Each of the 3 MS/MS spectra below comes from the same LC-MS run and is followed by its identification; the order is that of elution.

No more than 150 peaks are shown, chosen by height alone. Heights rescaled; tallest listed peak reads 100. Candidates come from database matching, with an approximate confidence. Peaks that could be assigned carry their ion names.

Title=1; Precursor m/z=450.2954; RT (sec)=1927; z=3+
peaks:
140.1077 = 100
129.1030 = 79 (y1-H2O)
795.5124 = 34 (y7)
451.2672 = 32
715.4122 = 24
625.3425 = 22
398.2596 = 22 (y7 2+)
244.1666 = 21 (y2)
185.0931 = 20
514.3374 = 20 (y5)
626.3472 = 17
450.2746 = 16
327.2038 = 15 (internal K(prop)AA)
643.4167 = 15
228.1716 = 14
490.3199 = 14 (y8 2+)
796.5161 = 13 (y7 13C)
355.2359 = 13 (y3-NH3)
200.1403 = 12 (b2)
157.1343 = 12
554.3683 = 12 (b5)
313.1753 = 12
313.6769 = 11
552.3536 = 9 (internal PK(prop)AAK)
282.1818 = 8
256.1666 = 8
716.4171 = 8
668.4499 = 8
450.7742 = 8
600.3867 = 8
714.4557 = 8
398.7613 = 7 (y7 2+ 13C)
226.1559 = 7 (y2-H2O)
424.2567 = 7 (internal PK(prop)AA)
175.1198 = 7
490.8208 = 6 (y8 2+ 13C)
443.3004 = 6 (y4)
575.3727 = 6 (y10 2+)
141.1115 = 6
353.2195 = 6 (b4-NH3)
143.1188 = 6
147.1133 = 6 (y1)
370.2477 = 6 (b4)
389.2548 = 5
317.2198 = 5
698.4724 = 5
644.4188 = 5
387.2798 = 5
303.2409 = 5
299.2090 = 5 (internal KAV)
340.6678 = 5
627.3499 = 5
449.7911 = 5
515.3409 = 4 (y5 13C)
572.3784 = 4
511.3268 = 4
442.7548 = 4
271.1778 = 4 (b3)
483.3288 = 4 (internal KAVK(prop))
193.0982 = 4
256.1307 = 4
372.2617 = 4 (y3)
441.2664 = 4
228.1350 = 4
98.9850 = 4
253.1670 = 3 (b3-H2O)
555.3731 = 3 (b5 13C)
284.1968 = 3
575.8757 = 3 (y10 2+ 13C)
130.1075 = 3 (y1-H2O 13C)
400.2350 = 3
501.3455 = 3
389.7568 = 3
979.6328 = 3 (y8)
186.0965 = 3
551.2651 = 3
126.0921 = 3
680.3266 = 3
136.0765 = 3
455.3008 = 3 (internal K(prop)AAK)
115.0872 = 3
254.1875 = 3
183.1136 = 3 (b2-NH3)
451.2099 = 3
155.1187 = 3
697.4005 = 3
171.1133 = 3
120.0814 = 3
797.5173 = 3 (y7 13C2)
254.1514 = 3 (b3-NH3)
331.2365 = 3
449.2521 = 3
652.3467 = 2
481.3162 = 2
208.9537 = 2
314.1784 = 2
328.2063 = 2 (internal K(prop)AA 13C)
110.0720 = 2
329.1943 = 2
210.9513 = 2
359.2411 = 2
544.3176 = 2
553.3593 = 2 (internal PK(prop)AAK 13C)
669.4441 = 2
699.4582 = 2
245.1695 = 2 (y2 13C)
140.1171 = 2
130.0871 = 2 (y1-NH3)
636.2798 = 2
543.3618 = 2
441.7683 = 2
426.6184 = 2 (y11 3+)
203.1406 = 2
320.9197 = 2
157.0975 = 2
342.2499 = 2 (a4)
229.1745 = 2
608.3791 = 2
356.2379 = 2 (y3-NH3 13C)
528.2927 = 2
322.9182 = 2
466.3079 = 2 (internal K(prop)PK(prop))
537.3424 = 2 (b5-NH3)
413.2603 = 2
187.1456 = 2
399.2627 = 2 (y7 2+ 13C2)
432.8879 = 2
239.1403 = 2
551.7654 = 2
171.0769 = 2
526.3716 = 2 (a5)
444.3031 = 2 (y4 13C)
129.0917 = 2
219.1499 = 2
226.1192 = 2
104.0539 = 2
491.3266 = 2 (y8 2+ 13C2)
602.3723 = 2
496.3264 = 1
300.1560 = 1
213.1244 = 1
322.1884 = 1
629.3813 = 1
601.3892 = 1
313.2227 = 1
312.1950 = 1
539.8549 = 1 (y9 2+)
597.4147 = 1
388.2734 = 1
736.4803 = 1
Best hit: AKAVK(prop)PK(prop)AAKPK (confidence 90%)
Measured neutral mass: 1347.864 Da
Residues whose order the peaks leave open: P6-K7

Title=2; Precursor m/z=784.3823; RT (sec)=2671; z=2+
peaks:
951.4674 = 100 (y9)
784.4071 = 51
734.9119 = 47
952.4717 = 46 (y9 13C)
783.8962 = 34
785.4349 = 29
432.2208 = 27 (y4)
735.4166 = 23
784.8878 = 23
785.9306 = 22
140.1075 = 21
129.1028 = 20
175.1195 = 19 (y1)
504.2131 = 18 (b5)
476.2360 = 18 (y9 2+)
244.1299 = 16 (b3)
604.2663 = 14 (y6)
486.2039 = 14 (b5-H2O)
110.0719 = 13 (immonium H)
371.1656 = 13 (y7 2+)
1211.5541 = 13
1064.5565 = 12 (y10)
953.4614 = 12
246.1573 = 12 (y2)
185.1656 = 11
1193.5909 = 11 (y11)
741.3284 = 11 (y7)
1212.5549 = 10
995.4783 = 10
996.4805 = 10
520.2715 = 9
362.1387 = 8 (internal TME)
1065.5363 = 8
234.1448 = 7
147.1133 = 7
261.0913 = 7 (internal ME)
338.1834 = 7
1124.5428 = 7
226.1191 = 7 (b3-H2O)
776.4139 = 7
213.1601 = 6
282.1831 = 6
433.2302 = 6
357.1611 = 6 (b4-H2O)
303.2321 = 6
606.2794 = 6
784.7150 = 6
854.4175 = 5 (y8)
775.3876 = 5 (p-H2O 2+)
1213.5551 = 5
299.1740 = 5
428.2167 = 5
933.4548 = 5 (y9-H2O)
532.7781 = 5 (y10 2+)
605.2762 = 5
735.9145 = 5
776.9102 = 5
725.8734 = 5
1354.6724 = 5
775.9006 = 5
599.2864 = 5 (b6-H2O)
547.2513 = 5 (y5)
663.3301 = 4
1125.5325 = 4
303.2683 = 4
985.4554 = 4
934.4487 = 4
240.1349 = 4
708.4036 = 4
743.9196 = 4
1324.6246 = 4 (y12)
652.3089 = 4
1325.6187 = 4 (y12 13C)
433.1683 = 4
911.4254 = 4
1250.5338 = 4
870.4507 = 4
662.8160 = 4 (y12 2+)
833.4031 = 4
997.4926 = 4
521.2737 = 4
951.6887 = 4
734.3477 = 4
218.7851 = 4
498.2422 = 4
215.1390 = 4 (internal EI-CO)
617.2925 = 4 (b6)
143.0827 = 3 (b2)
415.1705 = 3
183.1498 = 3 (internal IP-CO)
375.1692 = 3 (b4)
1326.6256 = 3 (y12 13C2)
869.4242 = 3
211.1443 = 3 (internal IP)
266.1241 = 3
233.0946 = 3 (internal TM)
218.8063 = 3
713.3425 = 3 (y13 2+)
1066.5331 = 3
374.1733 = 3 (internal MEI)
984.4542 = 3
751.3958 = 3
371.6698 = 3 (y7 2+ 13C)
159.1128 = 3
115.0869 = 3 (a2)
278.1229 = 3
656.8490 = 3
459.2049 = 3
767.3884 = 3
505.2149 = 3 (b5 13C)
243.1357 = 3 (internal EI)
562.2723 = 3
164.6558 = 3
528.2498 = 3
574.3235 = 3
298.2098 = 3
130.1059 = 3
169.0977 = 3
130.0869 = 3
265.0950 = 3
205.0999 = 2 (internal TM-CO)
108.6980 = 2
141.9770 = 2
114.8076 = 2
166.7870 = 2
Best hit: AATMEIPIHGN(deam)GEAR (confidence 99%)
Organism: Homo sapiens
Measured neutral mass: 1566.750 Da
Residues whose order the peaks leave open: G12-E13

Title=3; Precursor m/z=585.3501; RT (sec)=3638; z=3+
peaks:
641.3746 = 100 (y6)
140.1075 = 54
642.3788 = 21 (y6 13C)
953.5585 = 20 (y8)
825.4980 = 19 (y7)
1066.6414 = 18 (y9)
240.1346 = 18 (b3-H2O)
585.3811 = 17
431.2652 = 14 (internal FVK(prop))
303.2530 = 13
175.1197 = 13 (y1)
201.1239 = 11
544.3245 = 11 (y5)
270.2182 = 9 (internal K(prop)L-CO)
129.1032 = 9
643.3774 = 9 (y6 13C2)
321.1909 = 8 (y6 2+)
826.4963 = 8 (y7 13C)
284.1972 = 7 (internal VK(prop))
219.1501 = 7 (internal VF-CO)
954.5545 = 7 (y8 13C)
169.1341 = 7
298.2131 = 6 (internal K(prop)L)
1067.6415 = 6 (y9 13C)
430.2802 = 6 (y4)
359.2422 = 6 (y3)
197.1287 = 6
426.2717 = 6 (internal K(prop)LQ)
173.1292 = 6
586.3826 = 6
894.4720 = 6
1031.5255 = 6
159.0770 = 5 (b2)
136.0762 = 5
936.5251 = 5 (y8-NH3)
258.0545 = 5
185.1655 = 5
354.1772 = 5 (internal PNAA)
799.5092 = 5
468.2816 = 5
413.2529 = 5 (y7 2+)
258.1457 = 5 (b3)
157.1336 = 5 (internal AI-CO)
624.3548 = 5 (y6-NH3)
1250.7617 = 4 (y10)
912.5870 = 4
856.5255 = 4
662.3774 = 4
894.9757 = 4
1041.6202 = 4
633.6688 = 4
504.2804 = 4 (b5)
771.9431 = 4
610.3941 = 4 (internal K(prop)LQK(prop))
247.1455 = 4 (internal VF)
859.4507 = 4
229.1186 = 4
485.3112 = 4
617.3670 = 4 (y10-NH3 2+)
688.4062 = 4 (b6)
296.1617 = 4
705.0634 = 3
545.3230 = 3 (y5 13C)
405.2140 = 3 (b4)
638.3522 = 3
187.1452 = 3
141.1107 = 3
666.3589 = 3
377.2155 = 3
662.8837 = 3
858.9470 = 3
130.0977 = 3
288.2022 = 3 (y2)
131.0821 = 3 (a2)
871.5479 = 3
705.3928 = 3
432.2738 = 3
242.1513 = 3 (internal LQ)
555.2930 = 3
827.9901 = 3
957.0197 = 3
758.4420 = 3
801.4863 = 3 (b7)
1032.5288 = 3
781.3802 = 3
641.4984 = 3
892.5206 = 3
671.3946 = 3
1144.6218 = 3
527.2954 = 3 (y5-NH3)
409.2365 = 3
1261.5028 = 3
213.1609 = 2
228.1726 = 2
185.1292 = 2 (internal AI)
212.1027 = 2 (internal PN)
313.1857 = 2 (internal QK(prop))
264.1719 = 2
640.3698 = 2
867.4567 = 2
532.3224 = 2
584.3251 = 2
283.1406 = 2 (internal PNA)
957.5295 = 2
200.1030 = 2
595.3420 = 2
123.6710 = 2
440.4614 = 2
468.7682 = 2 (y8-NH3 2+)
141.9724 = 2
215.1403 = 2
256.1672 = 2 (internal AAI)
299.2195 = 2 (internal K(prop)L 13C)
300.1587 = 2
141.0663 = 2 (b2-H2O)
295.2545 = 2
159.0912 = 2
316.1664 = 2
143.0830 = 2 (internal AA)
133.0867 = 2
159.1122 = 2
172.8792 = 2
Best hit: ASVFVK(prop)LQK(prop)PNAAIR (confidence 90%)
Measured neutral mass: 1753.028 Da
Residues whose order the peaks leave open: A1-S2

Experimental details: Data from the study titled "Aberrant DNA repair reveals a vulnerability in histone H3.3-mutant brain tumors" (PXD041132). Origin (species): Homo sapiens. Sample conditions: strain: U2OS; material: cells (histone gel bands from total extract). Digest: trypsin. The peptide ions were fragmented by HCD; the mass spectrometer was Q Exactive HF.